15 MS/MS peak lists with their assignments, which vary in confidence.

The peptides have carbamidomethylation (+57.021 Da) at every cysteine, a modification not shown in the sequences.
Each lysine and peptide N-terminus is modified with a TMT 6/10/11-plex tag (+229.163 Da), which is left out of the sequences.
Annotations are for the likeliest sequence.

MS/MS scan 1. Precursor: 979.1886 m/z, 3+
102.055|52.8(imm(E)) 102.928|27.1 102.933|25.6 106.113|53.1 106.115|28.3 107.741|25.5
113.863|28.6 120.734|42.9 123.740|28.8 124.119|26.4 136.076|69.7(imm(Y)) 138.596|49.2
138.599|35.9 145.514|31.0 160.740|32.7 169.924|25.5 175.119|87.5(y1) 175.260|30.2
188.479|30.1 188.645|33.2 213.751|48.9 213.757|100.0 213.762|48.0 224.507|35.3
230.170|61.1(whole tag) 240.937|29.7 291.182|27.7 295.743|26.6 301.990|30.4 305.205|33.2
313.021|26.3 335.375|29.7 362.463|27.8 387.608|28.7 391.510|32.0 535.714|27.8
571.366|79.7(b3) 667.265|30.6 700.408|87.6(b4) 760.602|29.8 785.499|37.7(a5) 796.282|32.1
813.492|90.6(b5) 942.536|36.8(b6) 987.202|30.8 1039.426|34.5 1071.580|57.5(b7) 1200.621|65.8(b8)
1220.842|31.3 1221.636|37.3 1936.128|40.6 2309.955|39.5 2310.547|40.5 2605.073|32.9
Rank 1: ILDELEEEVYEINAEQQFLLLR (very likely)
Chemical formula: C130[13C]4H212N29[15N]O43
Error: +0.4 ppm
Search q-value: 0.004
Taxon: Drosophila melanogaster
Order not shown by the fragments: I1-D3, V9-L21

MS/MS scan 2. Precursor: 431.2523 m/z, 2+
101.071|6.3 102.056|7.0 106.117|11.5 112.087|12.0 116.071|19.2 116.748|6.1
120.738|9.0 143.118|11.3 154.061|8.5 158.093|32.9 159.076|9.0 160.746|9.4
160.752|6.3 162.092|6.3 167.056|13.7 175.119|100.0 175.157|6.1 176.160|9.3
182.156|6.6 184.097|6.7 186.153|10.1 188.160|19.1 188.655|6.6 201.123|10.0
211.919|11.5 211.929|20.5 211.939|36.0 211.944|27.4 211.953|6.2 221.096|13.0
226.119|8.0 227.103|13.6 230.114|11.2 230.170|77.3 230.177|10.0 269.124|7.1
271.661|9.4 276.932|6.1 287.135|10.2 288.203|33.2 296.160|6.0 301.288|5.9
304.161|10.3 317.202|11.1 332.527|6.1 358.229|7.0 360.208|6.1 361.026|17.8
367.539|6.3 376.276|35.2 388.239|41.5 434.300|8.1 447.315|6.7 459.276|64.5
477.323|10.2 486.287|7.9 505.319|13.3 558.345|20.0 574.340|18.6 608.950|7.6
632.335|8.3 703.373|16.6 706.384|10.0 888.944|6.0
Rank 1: unidentified

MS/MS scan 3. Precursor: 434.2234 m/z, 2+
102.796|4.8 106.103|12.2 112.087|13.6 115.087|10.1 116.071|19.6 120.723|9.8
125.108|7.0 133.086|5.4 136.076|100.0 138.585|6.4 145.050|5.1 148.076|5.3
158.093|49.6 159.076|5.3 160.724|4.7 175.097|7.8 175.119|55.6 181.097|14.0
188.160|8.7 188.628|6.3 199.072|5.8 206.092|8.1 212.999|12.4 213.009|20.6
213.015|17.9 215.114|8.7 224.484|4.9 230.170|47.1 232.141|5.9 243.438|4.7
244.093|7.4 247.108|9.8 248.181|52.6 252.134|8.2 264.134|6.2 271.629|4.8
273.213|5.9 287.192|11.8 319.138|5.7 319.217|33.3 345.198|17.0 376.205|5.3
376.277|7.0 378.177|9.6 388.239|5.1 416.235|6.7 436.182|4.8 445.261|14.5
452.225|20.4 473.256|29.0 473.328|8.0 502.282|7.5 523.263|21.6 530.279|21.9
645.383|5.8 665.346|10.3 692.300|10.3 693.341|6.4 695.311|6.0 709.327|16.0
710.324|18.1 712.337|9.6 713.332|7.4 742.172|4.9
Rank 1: not identified

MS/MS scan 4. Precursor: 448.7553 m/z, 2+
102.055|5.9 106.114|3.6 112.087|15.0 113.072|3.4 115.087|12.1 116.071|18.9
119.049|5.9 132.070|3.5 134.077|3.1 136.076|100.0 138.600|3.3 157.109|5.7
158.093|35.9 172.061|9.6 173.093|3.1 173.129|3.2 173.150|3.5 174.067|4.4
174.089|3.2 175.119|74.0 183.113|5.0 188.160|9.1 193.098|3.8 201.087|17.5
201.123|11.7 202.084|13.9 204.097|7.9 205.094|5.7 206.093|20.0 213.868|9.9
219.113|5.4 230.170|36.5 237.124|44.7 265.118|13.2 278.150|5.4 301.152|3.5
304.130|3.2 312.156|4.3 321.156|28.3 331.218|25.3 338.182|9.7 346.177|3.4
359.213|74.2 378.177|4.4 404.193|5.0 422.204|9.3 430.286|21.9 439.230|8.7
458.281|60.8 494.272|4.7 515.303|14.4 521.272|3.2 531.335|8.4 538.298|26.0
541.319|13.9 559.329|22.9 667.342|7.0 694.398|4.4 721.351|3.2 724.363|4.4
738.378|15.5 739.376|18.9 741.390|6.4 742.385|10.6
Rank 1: no confident match

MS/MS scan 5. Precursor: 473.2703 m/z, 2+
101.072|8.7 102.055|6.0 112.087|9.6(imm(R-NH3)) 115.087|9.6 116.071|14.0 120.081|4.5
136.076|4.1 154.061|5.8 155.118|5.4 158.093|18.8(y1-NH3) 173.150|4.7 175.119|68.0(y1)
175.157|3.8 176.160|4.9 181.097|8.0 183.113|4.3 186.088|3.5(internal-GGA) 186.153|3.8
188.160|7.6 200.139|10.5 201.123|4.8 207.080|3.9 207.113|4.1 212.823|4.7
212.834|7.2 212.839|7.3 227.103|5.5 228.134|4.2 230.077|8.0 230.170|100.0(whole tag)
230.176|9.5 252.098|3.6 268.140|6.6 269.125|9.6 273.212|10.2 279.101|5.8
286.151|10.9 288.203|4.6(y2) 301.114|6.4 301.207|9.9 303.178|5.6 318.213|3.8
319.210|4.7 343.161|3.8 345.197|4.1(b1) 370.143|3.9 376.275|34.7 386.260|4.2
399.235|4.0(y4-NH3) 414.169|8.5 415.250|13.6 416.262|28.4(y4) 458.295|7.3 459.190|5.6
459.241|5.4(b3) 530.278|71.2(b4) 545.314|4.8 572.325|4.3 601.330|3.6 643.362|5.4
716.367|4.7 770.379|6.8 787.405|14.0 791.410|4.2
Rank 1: DGGAGALR (toss-up); alternatively NGEGALR (long shot)
The fragments do not clearly separate these candidates.

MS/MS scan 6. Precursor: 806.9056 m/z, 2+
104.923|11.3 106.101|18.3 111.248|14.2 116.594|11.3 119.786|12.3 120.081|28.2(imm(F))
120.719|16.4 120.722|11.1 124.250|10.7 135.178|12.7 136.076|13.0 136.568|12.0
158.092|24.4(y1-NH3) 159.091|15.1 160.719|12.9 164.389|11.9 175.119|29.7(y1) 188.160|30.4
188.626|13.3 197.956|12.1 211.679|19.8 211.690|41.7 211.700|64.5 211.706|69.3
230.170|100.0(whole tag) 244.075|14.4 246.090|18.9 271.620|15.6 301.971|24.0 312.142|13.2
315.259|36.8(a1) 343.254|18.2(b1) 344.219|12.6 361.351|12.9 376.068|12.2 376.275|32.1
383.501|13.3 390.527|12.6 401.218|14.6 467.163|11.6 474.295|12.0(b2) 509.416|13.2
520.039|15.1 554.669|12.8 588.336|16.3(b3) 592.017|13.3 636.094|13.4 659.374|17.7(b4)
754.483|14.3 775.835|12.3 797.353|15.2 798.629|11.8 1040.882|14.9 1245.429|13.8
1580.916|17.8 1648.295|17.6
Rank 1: LMNAFLECTER (likely)

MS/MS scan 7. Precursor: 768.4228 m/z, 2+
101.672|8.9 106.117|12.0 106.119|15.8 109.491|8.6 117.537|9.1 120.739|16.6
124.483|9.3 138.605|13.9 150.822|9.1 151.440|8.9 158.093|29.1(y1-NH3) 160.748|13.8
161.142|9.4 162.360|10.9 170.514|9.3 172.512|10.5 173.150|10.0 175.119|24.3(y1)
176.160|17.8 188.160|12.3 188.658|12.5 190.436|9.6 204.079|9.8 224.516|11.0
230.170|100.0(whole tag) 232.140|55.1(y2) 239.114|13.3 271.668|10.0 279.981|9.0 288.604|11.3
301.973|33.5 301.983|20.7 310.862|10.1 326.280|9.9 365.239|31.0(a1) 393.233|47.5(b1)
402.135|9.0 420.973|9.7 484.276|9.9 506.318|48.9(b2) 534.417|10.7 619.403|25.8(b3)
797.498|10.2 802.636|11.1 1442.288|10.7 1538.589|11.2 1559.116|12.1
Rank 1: YIIVGTQQGDGR (likely)

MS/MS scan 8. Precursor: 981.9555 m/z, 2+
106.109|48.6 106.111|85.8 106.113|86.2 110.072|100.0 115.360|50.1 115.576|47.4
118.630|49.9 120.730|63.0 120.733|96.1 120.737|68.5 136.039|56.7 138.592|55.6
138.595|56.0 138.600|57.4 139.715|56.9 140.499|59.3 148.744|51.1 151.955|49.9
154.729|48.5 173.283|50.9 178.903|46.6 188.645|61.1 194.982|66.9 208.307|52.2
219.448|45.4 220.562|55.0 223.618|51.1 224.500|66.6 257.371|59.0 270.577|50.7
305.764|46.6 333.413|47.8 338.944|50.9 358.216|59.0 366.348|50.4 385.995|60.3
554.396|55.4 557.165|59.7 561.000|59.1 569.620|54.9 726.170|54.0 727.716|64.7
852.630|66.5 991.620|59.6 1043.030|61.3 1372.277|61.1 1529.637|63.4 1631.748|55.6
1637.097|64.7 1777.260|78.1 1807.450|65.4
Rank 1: unidentified

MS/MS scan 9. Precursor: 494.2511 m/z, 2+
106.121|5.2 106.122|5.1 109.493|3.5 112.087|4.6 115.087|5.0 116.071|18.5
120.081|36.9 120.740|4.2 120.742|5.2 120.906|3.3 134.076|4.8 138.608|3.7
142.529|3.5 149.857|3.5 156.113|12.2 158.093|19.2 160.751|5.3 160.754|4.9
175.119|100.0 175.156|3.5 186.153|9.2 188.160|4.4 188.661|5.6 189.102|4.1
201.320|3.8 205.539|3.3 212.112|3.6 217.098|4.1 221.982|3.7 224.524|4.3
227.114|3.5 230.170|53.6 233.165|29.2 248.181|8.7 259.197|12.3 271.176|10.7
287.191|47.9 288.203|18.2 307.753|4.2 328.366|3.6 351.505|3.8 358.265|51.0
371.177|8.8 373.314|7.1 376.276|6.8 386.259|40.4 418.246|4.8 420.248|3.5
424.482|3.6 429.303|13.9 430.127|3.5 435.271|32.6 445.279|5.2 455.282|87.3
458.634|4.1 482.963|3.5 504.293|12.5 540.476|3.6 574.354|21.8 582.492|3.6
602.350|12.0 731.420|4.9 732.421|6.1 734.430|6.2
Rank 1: none found

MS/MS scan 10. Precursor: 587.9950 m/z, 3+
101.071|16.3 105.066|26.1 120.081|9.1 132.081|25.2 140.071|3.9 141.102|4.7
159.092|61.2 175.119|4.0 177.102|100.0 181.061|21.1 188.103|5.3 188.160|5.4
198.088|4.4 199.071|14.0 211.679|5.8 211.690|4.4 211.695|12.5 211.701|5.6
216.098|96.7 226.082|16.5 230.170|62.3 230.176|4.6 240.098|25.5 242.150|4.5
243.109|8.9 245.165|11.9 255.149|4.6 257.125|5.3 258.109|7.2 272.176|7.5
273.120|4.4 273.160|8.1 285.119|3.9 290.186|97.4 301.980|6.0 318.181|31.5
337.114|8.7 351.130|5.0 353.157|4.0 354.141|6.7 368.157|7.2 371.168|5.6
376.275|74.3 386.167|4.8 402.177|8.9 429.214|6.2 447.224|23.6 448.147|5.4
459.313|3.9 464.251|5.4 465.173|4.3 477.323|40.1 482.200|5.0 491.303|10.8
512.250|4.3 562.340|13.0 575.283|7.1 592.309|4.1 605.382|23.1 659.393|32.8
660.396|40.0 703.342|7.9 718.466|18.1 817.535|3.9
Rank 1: no confident match

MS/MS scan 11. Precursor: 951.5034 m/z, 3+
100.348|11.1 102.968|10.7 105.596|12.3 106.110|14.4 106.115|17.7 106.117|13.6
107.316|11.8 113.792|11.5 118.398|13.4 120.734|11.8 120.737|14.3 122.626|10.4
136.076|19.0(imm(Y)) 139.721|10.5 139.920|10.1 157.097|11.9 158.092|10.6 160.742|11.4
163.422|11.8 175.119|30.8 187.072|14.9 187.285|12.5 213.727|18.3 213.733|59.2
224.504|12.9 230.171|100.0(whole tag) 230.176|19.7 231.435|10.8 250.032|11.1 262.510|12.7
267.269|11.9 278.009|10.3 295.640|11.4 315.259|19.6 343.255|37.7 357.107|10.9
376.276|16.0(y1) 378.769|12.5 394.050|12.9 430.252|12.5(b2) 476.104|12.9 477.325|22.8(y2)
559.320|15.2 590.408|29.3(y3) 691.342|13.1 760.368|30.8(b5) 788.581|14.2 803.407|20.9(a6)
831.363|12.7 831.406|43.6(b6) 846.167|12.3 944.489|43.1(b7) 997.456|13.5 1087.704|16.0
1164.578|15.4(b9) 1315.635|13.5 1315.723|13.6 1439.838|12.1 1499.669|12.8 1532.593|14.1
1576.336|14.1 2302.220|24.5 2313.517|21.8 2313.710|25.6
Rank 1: AESENALYGAGEGVDEISQILTK (very likely)
Chemical formula: C118[13C]8H204N28[15N]2O44
Error: +0.9 ppm
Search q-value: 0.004
Order not shown by the fragments: A1-E2, S3-N5, Y8-G9, A10-I20

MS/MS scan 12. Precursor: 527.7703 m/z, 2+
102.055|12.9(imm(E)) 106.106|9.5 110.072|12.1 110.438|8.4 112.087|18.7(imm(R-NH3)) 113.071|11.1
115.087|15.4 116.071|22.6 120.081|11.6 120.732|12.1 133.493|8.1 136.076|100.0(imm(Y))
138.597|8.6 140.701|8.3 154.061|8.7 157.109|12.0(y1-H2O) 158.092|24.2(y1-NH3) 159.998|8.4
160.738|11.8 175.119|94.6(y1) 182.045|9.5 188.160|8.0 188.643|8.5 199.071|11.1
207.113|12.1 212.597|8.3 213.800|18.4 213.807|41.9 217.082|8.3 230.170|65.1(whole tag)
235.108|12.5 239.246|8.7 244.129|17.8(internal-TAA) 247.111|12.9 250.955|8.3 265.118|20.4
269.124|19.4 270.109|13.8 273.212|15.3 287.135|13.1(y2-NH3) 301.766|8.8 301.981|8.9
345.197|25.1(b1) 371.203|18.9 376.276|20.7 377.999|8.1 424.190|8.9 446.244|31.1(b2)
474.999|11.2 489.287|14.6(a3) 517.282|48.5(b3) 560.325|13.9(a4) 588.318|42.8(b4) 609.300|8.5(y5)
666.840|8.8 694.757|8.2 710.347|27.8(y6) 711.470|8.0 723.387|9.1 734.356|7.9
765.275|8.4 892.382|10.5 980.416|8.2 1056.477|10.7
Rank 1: DTAAYER (likely)

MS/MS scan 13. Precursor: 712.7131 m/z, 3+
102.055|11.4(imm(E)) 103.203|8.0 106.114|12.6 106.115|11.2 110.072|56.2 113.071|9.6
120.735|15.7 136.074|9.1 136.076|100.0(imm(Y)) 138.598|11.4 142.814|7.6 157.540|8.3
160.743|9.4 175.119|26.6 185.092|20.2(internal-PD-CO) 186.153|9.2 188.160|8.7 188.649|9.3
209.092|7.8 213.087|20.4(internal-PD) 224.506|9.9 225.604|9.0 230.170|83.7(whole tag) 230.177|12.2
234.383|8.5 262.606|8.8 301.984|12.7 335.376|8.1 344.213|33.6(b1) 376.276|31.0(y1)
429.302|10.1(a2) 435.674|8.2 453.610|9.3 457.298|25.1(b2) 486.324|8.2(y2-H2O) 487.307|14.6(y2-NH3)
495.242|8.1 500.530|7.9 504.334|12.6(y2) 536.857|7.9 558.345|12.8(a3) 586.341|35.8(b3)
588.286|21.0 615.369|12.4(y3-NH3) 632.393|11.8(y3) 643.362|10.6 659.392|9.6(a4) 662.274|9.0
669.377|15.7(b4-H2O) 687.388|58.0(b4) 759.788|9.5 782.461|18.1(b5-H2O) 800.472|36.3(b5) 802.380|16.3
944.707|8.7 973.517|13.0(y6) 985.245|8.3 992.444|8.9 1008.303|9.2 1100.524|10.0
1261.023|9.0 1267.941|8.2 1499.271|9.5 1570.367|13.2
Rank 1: NLETLYAEPDEQQK (near certain)
Chemical formula: C88[13C]8H152N20[15N]2O32
Error: +1.1 ppm
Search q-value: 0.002
Taxon: Drosophila melanogaster
Order not shown by the fragments: Y6-E8, P9-E11

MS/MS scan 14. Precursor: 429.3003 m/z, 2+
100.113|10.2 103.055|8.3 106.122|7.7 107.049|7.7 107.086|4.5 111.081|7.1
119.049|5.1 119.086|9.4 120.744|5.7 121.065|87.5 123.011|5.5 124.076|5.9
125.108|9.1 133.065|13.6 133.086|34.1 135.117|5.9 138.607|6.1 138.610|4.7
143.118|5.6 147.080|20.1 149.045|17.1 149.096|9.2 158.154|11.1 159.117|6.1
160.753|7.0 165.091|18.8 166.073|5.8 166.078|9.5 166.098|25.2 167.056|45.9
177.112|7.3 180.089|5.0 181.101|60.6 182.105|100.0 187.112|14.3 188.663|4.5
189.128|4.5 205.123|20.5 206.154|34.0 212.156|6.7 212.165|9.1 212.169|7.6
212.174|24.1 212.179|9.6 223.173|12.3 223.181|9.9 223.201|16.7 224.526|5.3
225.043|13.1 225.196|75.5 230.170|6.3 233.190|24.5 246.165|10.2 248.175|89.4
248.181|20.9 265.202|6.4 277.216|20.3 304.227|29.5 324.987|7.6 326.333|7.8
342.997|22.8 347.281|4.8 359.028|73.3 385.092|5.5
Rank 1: no confident match

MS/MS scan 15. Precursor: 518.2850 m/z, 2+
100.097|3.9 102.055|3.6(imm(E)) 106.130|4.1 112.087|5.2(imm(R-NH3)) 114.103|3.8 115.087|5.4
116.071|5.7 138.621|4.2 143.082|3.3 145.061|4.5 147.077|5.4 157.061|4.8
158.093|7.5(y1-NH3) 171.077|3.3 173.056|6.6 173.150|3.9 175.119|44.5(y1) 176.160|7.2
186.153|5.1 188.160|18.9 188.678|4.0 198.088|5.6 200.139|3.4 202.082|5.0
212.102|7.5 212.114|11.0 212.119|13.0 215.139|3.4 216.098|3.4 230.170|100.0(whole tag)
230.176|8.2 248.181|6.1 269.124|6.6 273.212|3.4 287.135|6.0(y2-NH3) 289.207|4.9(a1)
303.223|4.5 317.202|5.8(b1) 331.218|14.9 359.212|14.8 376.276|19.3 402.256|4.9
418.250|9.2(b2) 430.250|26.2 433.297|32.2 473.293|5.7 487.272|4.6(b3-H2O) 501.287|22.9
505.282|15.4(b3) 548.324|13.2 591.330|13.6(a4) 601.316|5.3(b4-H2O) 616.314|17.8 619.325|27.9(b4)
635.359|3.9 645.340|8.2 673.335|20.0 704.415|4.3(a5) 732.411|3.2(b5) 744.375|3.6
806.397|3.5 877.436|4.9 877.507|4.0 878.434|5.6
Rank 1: STSNIER (likely)

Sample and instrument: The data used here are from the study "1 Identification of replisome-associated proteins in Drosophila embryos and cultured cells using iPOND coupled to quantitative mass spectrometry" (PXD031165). Derived from Drosophila melanogaster. Experimental condition: material: whole embryos; time: 3-5 h after egg laying (post-MZT); extract: iPOND streptavidin pull-down of EdU-labelled nascent chromatin; multiplexed conditions: EdU pulse and thymidine chase replicates. Digestion protease: trypsin. Fragmentation by HCD.